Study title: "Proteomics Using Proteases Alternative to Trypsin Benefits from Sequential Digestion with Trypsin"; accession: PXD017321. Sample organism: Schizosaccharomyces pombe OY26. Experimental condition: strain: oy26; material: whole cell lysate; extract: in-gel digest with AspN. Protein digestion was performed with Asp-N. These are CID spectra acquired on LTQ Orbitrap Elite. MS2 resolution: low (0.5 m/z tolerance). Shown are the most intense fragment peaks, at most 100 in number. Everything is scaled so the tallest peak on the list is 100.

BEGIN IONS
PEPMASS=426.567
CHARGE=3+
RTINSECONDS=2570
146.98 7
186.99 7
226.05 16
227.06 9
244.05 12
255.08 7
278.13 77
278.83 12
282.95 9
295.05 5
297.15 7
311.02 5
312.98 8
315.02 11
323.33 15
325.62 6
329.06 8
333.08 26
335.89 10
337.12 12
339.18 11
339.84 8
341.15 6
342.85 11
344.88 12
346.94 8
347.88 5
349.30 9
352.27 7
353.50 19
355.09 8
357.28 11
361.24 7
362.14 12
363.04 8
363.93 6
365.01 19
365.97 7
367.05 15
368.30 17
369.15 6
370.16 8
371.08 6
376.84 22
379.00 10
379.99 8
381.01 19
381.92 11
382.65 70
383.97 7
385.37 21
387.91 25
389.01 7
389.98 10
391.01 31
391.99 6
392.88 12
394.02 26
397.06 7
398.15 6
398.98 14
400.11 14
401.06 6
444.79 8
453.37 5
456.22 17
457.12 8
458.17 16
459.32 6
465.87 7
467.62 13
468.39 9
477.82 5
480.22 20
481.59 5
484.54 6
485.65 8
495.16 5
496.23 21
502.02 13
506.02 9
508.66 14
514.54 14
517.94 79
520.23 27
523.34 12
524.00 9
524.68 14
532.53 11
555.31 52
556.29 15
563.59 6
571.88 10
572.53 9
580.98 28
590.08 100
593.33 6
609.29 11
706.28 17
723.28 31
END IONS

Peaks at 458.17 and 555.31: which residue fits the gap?
A gap of 97.14 fits proline (P), residue mass 97.05.

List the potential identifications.
- DQTKIHPPKDV | near certain

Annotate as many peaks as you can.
{"517.94": "y9^2", "278.13": "y5^2", "555.31": "y5", "723.28": "b6", "580.98": "b10^2", "458.17": "y4", "556.29": "y5 iso1", "244.05": "b2", "523.34": "b9^2", "362.14": "b6^2", "361.24": "y3"}

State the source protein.
Probable ketol-acid reductoisomerase, mitochondrial (ilv5, P78827), residues 186 to 196.

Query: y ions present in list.
y3, y4, y5 and y9.

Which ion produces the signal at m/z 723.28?
The peak at m/z 723.28 comes from b6, that is, the first 6 residues (DQTKIH), charge 1+.

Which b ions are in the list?
b2, b6, b9 and b10.